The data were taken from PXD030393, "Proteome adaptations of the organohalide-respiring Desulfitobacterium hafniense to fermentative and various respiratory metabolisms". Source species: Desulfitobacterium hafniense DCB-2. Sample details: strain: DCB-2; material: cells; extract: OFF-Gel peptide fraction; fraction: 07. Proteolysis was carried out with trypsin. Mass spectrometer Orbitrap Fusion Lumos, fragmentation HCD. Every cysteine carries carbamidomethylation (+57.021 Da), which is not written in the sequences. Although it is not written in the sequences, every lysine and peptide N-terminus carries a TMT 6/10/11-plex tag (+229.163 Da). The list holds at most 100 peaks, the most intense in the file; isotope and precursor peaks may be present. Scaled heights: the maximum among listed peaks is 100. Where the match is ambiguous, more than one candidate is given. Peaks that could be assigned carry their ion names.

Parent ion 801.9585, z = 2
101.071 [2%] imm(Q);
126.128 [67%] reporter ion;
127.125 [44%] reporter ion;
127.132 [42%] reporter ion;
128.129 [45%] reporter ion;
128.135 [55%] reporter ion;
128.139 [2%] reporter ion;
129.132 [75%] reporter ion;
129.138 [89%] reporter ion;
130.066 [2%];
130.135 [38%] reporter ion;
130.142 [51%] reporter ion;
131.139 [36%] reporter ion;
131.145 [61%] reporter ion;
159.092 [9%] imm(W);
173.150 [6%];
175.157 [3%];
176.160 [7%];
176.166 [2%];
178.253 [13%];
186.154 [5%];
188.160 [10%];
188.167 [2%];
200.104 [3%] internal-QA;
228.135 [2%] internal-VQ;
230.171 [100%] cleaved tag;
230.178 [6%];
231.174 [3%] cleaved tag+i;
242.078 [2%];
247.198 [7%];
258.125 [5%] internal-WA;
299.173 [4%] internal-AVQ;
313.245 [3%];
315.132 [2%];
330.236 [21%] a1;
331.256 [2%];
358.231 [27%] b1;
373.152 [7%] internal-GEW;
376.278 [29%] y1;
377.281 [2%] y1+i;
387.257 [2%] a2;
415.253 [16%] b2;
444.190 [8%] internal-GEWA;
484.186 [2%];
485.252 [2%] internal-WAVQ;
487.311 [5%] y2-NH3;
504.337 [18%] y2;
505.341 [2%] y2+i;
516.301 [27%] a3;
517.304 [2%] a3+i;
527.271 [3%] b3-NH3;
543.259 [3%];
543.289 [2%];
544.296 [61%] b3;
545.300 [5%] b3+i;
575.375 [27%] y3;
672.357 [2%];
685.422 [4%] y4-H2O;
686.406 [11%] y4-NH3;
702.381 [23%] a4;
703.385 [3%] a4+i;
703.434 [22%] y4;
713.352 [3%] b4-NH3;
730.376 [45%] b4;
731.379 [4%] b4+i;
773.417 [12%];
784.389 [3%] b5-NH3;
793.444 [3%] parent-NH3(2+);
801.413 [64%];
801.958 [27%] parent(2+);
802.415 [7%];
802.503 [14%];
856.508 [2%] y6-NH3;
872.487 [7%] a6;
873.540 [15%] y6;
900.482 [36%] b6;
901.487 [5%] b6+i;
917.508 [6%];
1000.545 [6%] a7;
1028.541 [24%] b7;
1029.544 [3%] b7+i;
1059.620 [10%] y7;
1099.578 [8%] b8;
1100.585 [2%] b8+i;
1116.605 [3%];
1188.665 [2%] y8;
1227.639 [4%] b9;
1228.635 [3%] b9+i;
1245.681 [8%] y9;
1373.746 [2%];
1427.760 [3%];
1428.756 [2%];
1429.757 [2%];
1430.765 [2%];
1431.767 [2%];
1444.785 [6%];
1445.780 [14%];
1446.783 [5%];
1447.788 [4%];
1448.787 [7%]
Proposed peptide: QGEWAVQAQK
ID confidence: very strong, 99%
Theoretical neutral mass: 1601.8931 Da; Intensity explained: 84%; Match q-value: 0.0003; Organism: Desulfitobacterium hafniense; Measured neutral mass: 1601.902 Da; Cleavage: one end was not made by the enzyme; Stretches of unproven order: A5-V6